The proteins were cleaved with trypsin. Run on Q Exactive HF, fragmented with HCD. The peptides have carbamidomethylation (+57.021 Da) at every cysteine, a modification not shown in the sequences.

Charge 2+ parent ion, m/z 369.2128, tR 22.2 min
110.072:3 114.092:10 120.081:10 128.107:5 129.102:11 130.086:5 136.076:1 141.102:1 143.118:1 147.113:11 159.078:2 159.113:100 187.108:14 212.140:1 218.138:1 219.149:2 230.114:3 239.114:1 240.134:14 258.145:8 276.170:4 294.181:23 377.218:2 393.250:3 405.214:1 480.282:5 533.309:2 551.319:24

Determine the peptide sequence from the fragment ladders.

The precursor at m/z 369.2128 with charge 2+ has a neutral mass of 736.411 Da.

y series | from C-terminus | start H2O + H+ (19.018):
y1 147.113: +128.095 = K
y2 294.181: +147.068 = F
y3 393.250: +99.069 = V
y4 480.282: +87.032 = S
y5 551.319: +71.037 = A
What remains between the final y ion and the whole peptide (MH+)? 186.10 = maybe S + V; order not shown

From a start of one proton (1.007), the b ions read from the N-terminal end:
b2 187.108: +186.101 = maybe S + V; order not shown
b3 258.145: +71.037 = A

Partial sequence: <gap 186.101>ASVFK.

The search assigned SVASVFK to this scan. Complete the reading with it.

- SV: calculated 186.100, observed 186.101
Its calculated mass is 736.412 Da, and the precursor gives 736.411.

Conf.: high, 99%
Ions assigned:
* 120.08 = Imm-F
* 129.10 = y1-18
* 130.09 = y1-17
* 147.11 = y1
* 159.08 = internal-AS
* 159.11 = a2
* 187.11 = b2
* 240.13 = b3-18
* 258.15 = b3
* 276.17 = y2-18
* 294.18 = y2
* 393.25 = y3
* 405.21 = internal-ASVF
* 480.28 = y4
* 533.31 = y5-18
* 551.32 = y5